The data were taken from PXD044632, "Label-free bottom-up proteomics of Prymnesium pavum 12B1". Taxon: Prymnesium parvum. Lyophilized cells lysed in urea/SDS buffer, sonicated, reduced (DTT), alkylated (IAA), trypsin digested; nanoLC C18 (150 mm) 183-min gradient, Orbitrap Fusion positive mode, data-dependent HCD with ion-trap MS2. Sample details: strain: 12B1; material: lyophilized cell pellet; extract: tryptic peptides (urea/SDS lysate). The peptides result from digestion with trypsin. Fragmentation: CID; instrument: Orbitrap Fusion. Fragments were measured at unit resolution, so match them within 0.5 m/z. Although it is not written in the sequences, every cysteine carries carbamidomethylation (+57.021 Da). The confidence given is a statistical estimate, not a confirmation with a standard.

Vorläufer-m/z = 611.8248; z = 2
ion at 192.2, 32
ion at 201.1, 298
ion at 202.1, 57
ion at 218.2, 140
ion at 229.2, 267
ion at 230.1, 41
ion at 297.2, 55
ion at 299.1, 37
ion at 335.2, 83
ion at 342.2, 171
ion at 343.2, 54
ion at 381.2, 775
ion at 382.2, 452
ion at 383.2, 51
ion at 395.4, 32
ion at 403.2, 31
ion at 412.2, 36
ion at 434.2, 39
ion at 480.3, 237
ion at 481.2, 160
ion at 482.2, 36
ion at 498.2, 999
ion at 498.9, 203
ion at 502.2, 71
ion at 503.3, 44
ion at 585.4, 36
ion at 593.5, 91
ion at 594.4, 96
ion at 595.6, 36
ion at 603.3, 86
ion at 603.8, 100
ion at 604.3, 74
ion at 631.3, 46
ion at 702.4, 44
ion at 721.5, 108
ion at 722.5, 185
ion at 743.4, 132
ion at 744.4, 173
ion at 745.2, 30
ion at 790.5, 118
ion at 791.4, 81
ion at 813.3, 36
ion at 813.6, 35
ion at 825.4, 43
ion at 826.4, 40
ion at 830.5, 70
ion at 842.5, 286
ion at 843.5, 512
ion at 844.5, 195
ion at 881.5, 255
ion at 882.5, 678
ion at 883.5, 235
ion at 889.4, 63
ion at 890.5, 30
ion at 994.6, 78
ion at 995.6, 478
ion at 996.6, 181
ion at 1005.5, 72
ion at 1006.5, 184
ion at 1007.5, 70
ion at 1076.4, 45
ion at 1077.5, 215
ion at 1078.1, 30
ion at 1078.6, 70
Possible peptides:
- DIICQIVYAK (near certain, 99%)
Mods: only the fixed ones
Molecular formula: C55H91N13O16S
Error: -6.3 ppm
Backbone bonds with an ion: 8 of 9
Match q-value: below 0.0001
Taxon: Prymnesium parvum
Precursor neutral mass: 1221.635 Da
Order taken from the database: D1-I2
Assignments:
a2+ or y2-NH3+	201.1
y2+	218.2
b2+	229.2
y5++	297.2
b3+	342.2
y3+	381.2
y4+	480.3
y8++	498.2
b4+	502.2
y5+	593.5
y6+	721.5
b6+	743.4
b7-NH3+	825.4
b7+	842.5
y7+	881.5
y8+	994.6
b8+	1005.5
b9+	1076.4